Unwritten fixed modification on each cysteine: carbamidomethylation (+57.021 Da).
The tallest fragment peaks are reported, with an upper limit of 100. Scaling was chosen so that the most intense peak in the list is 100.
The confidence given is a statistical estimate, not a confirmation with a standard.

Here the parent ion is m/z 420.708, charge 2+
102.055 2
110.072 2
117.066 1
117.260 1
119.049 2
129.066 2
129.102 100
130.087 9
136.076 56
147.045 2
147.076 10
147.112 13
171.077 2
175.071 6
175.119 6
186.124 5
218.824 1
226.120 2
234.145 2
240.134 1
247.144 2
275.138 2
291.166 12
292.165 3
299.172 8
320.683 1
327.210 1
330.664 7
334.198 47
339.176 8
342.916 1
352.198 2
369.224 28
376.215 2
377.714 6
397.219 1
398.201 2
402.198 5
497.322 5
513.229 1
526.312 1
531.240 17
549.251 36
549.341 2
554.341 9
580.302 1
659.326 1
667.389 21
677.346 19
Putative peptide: YKEEGSK
Match confidence: 98%
Close rivals: n/a
Mods: none; Molecular formula: C36H57N9O14; From protein: Dipeptidyl peptidase 1 (CTSC, P53634); Location: 107-113; Stretches of unproven order: none
Assignments: 102.055: immonium E; 129.102: y1-H2O+; 130.087: y1-NH3+; 136.076: immonium Y; 147.112: y1+; 234.145: y2+; 275.138: b2-NH3+; 291.166: y3+; 292.165: b2+; 330.664: y6-NH3++; 339.176: y6++; 402.198: y4-H2O+; 531.240: y5-H2O+; 549.251: y5+; 677.346: y6+

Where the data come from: organism=Homo sapiens. Sample conditions: run type: fraction series; material: kidney cortex biopsy, pooled; fraction: gel slice 23. Digestion protease: trypsin. Measured on Q Exactive HF.